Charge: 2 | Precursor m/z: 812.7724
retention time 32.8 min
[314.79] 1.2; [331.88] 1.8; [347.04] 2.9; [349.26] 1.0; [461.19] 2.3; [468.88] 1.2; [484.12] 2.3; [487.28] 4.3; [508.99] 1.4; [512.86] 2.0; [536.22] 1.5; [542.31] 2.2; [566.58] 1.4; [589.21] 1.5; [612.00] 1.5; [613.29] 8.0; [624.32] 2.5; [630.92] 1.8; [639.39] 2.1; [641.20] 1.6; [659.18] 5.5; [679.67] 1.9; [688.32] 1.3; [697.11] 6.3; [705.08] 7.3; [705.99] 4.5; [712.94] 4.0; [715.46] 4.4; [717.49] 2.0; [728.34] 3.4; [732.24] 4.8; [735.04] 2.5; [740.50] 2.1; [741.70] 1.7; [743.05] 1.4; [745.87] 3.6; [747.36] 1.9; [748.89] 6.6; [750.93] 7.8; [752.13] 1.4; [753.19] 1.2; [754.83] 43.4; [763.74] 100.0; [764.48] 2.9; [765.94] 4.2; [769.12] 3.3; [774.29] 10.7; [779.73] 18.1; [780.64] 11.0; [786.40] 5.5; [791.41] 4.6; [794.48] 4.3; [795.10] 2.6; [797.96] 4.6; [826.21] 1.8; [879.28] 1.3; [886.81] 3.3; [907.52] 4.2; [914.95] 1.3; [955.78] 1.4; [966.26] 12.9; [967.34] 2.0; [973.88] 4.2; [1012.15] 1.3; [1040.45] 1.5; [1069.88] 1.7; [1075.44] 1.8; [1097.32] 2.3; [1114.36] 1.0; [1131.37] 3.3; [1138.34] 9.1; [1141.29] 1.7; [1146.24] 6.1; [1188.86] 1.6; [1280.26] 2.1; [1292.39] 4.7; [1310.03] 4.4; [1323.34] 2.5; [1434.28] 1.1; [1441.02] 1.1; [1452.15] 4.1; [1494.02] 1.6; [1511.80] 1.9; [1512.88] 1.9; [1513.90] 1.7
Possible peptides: {"VPSSLEGS[Phospho]EGDGDT[Phospho]D": "90%"}
Precursor mass error: +4.7 ppm | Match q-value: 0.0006 | Protein match: Pseudouridylate synthase 1 homolog (Pus1, Q9WU56) | Species: Mus musculus
Assigned peaks: 484.12: b5 | 613.29: b6 | 659.18: y6 | 763.74: precursor-H3PO4²⁺ | 966.26: b9 | 967.34: b9 isotope | 1040.45: b11-H3PO4 | 1097.32: b12-H3PO4 | 1138.34: b11 | 1292.39: b13-H2O | 1323.34: y12-H2O

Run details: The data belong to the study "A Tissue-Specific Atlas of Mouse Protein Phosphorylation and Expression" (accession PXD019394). Organism(s): Mus musculus. The sample: run type: fraction series; material: testis; extract: phosphopeptides, SCX-IMAC enrichment; fraction: 3. The protein sample was treated with trypsin for digestion. Run on LTQ Orbitrap, fragmented with CID. Fragments were measured at unit resolution, so match them within 0.5 m/z.